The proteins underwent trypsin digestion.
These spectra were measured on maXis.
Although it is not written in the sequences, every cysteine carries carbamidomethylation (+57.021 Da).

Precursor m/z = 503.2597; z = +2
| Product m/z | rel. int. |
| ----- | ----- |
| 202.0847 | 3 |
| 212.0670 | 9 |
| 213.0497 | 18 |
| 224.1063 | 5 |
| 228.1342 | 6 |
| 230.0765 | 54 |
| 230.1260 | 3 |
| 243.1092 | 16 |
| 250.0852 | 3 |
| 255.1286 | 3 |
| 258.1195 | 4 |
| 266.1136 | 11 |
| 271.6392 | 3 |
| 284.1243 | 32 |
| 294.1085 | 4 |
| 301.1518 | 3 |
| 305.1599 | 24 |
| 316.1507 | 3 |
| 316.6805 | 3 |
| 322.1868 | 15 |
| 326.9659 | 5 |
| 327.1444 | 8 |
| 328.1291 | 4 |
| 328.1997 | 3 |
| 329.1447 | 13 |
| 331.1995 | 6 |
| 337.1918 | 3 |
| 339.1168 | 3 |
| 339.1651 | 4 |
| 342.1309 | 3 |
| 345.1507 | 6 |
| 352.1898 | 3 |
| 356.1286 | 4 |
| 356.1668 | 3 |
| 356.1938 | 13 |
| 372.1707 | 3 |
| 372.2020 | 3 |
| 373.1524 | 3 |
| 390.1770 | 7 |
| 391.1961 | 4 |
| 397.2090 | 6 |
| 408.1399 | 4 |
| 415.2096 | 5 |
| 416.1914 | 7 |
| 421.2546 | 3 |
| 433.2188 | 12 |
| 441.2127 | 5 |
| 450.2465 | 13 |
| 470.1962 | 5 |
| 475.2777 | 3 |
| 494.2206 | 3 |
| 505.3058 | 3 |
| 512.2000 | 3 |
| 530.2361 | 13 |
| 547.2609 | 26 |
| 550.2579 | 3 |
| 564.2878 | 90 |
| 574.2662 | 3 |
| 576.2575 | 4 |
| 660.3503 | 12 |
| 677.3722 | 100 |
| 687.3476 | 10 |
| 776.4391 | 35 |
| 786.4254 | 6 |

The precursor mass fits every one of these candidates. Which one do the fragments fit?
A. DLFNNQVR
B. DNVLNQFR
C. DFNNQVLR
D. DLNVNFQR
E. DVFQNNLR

Option B.

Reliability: 0.99
Fragment ions:
ion	m/z
y2	322.1868
y3	450.2465
y4	564.2878
y5	677.3722
y6	776.4391
b2	230.0765
b3	329.1447
y2-NH3	305.1599
y3-NH3	433.2188
y4-NH3	547.2609
y5-NH3	660.3503
b2-H2O	212.0670
b2-NH3	213.0497
a2	202.0847
a3	301.1518
internal LN	228.1342
internal NQ	243.1092
internal LNQ	356.1938
internal NQF	390.1770